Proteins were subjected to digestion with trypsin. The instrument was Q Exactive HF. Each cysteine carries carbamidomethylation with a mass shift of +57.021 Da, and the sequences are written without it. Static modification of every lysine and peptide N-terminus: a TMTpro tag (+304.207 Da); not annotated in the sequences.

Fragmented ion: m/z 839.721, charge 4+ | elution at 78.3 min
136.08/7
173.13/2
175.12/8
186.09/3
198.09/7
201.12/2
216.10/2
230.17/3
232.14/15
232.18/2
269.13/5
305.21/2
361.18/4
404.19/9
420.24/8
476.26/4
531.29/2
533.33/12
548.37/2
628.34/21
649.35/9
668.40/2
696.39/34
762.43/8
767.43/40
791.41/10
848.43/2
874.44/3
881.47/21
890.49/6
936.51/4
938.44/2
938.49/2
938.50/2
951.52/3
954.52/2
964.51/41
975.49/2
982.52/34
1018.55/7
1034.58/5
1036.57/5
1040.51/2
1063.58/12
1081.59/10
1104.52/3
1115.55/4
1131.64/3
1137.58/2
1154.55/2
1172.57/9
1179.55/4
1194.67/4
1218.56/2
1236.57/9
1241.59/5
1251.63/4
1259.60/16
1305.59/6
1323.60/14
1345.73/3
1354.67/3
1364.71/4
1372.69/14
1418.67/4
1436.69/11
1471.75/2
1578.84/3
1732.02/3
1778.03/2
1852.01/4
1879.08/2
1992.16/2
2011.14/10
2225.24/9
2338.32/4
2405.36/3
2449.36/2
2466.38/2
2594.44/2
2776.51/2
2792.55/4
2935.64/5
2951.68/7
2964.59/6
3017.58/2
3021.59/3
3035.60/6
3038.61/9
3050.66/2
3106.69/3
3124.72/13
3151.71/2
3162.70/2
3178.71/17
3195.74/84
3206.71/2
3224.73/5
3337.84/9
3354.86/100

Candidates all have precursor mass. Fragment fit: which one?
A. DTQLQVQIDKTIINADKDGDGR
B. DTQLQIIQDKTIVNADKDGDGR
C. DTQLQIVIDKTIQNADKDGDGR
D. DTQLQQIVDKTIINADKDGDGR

Answer: D (DTQLQQIVDKTIINADKDGDGR). Matched b and y ions per candidate: 23 for A, 15 for B, 15 for C and 26 for D.

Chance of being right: 0.99
Explained peaks: 175.12 -> y1 | 232.14 -> y2 | 305.21 -> whole tag | 404.19 -> y4 | 420.24 -> b1 | 476.26 -> y6^2 | 649.35 -> b3 | 762.43 -> b4 | 890.49 -> b5 | 951.52 -> y6 | 1018.55 -> b6 | 1131.64 -> b7 | 1137.58 -> y8 | 1194.67 -> b16-NH3^2 | 1251.63 -> y9 | 1345.73 -> b9 | 1364.71 -> y10 | 1578.84 -> y12 | 1778.03 -> b10 | 1879.08 -> b11 | 1992.16 -> b12 | 2011.14 -> y13 | 2225.24 -> y15 | 2338.32 -> y16 | 2405.36 -> b16 | 2449.36 -> y17-NH3 | 2466.38 -> y17 | 2594.44 -> y18 | 2935.64 -> b18-NH3 | 3124.72 -> b20